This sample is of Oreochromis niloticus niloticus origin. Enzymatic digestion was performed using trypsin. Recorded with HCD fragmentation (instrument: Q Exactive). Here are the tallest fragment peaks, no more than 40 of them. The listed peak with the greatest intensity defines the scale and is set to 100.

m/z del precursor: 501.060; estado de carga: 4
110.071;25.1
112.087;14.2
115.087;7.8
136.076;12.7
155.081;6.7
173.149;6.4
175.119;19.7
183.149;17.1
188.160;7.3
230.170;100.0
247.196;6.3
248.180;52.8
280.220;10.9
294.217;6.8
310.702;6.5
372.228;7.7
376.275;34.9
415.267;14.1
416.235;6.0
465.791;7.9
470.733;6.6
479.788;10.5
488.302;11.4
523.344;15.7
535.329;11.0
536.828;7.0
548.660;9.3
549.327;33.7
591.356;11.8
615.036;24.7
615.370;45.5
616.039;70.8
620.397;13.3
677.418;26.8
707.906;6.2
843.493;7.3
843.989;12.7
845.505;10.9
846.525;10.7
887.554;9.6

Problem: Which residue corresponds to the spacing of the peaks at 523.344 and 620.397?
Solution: The step is 97.053; proline (P) has residue mass 97.053 and matches it.

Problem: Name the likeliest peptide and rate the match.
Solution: [TMT6plex]-K[TMT6plex]AGNERPIGPFK[TMT6plex]
Estimated confidence: 99%

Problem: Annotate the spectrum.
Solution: 112.087 = immonium R-17 | 230.170 = whole tag | 294.217 = b1^2 | 310.702 = y3^2 | 372.228 = b6^3 | 376.275 = y1 | 415.267 = b4^2 | 479.788 = b5^2 | 523.344 = y2 | 549.327 = b6-17^2 | 620.397 = y3 | 677.418 = y4 | 707.906 = y11^2 | 887.554 = y6

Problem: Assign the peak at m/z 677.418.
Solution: m/z 677.418 is y4: the last 4 residues (GPFK), charge 1+.

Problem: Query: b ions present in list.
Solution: b1, b4, b5 and b6.

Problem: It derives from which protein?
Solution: Hemopexin (hpxa, A0A669C9W7), residues 488 to 499.

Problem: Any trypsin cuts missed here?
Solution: 1 (after K1).